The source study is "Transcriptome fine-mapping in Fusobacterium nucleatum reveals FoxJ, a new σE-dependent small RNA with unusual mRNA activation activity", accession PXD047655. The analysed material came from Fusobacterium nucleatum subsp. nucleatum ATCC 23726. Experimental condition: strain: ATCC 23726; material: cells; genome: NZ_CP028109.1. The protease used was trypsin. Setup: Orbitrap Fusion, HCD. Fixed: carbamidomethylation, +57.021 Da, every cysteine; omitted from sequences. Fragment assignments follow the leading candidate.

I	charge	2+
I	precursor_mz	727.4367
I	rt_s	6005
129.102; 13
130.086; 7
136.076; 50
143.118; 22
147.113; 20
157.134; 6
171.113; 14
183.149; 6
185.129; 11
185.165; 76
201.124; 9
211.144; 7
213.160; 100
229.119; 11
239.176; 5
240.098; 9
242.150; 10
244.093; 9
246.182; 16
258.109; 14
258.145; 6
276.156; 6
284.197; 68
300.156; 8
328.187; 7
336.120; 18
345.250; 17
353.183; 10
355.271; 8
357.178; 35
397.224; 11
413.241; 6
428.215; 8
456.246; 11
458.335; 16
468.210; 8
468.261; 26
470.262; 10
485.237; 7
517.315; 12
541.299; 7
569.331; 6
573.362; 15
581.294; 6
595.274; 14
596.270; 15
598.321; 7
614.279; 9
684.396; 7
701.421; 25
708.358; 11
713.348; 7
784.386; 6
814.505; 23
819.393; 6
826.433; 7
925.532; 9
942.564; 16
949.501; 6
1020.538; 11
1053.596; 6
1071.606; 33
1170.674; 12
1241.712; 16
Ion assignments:
147.113	y(1) +K
246.182	y(2) +V
345.250	y(3) +V
458.335	y(4) +I
573.362	y(5) +D
701.421	y(6) +Q
814.505	y(7) +I
942.564	y(8) +Q
1071.606	y(9) +E
1170.674	y(10) +V
1241.712	y(11) +A
213.160	b(2) +VL
284.197	b(3) +A
129.102	y(1)-H2O
130.086	y(1)-NH3
684.396	y(6)-NH3
925.532	y(8)-NH3
1053.596	y(9)-H2O
185.165	a(2)
143.118	internal AV-CO
157.134	internal LA-CO
171.113	internal AV
185.129	internal LA
201.124	internal VE-CO
229.119	internal VE
240.098	internal EQ-H2O
242.150	internal QI
244.093	internal QD
258.109	internal EQ
300.156	internal AVE
328.187	internal DIV
357.178	internal VEQ
413.241	internal LAVE
428.215	internal AVEQ
456.246	internal QDIV
470.262	internal VEQI
485.237	internal QIQD
Call: VLAVEQIQDIVVK
Estimated confidence: very high, 99%
PTMs: none | Molecular formula: C66H116N16O20 | Monoisotopic mass: 1452.8552 Da | Precursor error: +2.5 ppm | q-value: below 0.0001 | Species: Fusobacterium nucleatum | Order taken from the database: V1-L2